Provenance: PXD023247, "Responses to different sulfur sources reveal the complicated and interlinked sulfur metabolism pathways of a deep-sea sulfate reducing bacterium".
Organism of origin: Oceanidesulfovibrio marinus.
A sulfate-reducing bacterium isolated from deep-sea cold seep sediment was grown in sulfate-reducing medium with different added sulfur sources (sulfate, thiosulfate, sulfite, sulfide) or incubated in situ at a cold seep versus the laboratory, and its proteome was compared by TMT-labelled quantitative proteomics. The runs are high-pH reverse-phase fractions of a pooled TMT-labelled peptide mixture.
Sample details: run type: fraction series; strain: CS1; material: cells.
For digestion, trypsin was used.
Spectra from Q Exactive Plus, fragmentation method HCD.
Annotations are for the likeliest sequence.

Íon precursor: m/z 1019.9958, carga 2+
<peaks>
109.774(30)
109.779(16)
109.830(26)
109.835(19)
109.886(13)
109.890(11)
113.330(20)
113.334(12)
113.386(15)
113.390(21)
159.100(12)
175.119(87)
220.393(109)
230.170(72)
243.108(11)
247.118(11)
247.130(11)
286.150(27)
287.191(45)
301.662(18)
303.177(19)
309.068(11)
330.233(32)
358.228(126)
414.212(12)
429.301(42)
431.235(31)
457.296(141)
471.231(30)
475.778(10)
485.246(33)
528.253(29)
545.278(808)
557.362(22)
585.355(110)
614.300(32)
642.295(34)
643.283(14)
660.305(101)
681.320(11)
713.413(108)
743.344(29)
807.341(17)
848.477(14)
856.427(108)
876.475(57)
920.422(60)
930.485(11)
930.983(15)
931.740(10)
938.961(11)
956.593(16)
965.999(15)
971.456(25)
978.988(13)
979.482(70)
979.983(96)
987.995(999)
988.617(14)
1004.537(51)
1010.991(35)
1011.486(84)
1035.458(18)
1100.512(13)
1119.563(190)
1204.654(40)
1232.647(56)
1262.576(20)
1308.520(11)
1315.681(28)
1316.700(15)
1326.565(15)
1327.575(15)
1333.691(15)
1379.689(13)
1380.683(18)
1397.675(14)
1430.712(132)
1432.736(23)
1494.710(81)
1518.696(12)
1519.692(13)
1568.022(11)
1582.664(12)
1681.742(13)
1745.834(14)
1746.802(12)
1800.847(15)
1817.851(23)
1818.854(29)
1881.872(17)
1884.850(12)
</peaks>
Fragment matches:
m/z 175.12: y1
m/z 230.17: intact tag
m/z 243.11: internal-NQ
m/z 286.15: y2-NH3
m/z 287.19: b1
m/z 303.18: y2
m/z 330.23: a2
m/z 358.23: b2
m/z 414.21: y3-NH3
m/z 429.30: a3
m/z 431.24: y3
m/z 457.30: b3
m/z 528.25: y4-NH3
m/z 545.28: y4
m/z 557.36: a4
m/z 585.36: b4
m/z 643.28: y5-NH3
m/z 660.31: y5
m/z 713.41: b5
m/z 743.34: y6-CH4SO
m/z 807.34: y6
m/z 848.48: a6
m/z 856.43: y7-CH4SO
m/z 876.48: b6
m/z 920.42: y7
m/z 971.46: y8-CH4SO
m/z 988.00: precursor-CH4SO++
m/z 1004.54: b7
m/z 1010.99: precursor-H2O++
m/z 1011.49: precursor-NH3++
m/z 1035.46: y8
m/z 1119.56: b8
m/z 1204.65: a9
m/z 1232.65: b9
m/z 1262.58: y10-CH4SO
m/z 1315.68: b10-CH4SO
m/z 1326.57: y10
m/z 1327.58: y10 13C
m/z 1379.69: b10
m/z 1380.68: b10 13C
m/z 1430.71: b11-CH4SO
m/z 1494.71: b11
m/z 1518.70: y12-CH4SO
m/z 1519.69: y12-CH4SO 13C
m/z 1681.74: y13
Interpretation: (tmt)-GAVQQYQDIM(ox)N(deam)NQQR
Posterior probability: 99%
Runners-up: n/a
Modified residues: a TMT 6/10/11-plex tag on the N-terminus, oxidation on M10 and deamidation on N11; Mass error: +1.4 ppm; Bond coverage: 14 of 14; Observed mass: 2037.977 Da